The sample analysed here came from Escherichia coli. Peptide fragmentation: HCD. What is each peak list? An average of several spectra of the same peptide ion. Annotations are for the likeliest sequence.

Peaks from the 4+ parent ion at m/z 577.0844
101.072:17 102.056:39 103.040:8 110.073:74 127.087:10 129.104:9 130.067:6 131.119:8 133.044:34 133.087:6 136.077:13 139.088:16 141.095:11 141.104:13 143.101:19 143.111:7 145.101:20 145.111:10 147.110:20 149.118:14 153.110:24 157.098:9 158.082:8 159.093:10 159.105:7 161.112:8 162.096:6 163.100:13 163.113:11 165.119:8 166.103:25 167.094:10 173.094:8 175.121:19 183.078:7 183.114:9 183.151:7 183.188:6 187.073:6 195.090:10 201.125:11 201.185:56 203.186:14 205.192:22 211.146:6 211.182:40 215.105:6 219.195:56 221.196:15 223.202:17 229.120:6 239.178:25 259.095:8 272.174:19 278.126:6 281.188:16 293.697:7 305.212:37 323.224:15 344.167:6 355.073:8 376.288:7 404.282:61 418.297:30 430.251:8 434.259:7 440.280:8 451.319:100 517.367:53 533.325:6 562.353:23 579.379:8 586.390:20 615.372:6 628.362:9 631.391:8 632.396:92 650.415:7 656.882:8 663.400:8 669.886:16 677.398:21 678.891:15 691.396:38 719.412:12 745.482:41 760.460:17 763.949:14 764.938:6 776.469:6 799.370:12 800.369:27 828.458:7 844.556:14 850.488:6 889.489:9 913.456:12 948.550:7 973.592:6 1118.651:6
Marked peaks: 451.32 y1 | 579.38 y2 | 650.42 y3 | 850.49 y5 | 404.28 b1 | 517.37 b2 | 677.40 b3 | 776.47 b4 | 948.55 b6 | 1118.65 b8 | 628.36 b9²⁺ | 678.89 b10²⁺ | 828.46 b13²⁺ | 562.35 y2-NH3 | 632.40 y3-H2O | 669.89 b10-H2O²⁺ | 719.41 b11-H2O²⁺ | 376.29 a1 | 101.07 imm Q | 102.06 imm E | 110.07 imm H | 133.04 imm C(cam) | 305.21 whole tag
Interpretation: (itraq8)-VLC(cam)VTALGHTVAEAQK(itraq8)
Confidence: 0.99
Alternatives: none found
Modified residues: an iTRAQ 8-plex tag on the N-terminus, carbamidomethylation on C3 and an iTRAQ 8-plex tag on K16
Molecular formula: C87[13C]14H173N27[15N]2O29S
Theoretical neutral mass: 2304.3085 Da
Bonds covered: 12 of 15
Residues whose order the peaks leave open: T5-A6, L7-G8, A12-E13